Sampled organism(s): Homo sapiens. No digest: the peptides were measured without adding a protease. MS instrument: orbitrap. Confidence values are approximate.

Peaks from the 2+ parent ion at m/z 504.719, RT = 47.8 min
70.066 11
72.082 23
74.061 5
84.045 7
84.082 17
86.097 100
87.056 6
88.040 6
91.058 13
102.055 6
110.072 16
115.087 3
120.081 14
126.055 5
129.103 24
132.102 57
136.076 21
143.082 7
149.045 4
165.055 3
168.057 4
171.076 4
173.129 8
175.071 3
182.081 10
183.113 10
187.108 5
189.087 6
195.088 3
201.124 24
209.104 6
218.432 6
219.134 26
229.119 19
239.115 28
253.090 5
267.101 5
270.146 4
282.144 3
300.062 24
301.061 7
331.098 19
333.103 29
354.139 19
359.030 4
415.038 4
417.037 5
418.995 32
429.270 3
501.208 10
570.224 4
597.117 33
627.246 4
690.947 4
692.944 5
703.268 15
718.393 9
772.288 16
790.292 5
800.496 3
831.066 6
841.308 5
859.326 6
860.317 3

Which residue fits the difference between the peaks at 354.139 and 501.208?
The residue matching the gap of 147.069 is phenylalanine (F), residue mass 147.068.

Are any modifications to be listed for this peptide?
Modifications to report: none.

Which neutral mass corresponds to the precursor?
With 1.00728 as the proton mass, (m/z − 1.00728) × 2 = 1007.423 Da.

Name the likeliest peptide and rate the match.
THDFSDSSL
P(correct): 99%
Also possible: none

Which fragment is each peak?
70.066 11 ?
72.082 23 ?
74.061 5 a1
84.045 7 ?
84.082 17 ?
86.097 100 Imm-L/I
87.056 6 ?
88.040 6 Imm-D
91.058 13 ?
102.055 6 ?
110.072 16 Imm-H
115.087 3 ?
120.081 14 Imm-F
126.055 5 ?
129.103 24 ?
132.102 57 y1
136.076 21 ?
143.082 7 ?
149.045 4 ?
165.055 3 ?
168.057 4 ?
171.076 4 ?
173.129 8 ?
175.071 3 internal-SS
182.081 10 ?
183.113 10 ?
187.108 5 ?
189.087 6 ?
195.088 3 ?
201.124 24 y2-H2O
209.104 6 ?
218.432 6 ?
219.134 26 y2
229.119 19 ?
239.115 28 b2
253.090 5 ?
267.101 5 ?
270.146 4 ?
282.144 3 ?
300.062 24 ?
301.061 7 ?
331.098 19 ?
333.103 29 ?
354.139 19 b3
359.030 4 ?
415.038 4 ?
417.037 5 ?
418.995 32 ?
429.270 3 ?
501.208 10 b4
570.224 4 b5-H2O
597.117 33 ?
627.246 4 ?
690.947 4 ?
692.944 5 ?
703.268 15 b6
718.393 9 ?
772.288 16 b7-H2O
790.292 5 b7
800.496 3 ?
831.066 6 ?
841.308 5 ?
859.326 6 b8-H2O
860.317 3 ?

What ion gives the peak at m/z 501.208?
The peak at m/z 501.208 is assigned to b4, which represents the first 4 residues (THDF), charge 1+.